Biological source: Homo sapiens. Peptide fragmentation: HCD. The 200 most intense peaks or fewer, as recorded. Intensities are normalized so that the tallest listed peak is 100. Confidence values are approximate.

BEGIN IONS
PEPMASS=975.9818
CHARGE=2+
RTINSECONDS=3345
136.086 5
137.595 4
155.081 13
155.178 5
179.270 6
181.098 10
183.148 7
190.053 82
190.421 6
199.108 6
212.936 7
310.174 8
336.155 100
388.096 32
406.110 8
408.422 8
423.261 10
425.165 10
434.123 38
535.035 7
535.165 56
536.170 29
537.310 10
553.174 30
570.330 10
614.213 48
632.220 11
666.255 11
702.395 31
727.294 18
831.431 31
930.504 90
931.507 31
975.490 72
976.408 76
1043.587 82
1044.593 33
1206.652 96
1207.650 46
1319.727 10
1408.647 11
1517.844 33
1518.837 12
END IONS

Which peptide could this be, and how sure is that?
#1 (+42.01)-M(+15.99)EDPTLYIVERPLPGY | 99%

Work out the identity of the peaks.
155.081 int(PG)
181.098 int(PT-H2O)
190.053 b1
199.108 int(PT)
336.155 y3
434.123 b3
614.213 b5-H2O
632.220 b5
702.395 y6
727.294 b6-H2O
831.431 y7
930.504 y8
931.507 y8 13C
1043.587 y9
1044.593 y9 13C
1206.652 y10
1207.650 y10 13C
1319.727 y11
1517.844 y13
1518.837 y13 13C

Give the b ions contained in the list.
b1, b3 and b5.